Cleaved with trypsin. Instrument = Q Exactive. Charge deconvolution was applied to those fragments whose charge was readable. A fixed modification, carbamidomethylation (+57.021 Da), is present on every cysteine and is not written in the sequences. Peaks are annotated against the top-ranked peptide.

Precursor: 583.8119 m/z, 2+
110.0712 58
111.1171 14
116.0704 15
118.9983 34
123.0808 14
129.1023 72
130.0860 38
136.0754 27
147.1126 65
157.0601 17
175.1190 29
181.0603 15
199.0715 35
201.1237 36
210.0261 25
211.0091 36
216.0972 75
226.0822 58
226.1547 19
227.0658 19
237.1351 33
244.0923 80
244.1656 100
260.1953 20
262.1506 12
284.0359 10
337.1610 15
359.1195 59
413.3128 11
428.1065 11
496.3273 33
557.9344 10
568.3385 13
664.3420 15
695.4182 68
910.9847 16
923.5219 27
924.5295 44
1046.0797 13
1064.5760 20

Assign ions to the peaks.
147.1126 is y1 +K | 260.1953 is y2 +L | 496.3273 is y4 +HV | 695.4182 is y6 +AQ | 923.5219 is y8 +DI | 244.0923 is b2 +NE | 359.1195 is b3 +D | 129.1023 is y1-H2O | 130.0860 is y1-NH3 | 226.0822 is b2-H2O | 227.0658 is b2-NH3 | 216.0972 is a2 | 237.1351 is int HV | 337.1610 is int AQH | 110.0712 is imm. H

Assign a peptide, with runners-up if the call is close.
- NEDIAQHVLK, probability 99%

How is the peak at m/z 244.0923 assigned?
m/z 244.0923 is due to b2, that is, the first 2 residues (NE), charge 1+.

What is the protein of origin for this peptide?
Probable zeta-carotene desaturase (zds, Q31N27), residues 388 to 397; number of other genes with the same peptide: 1.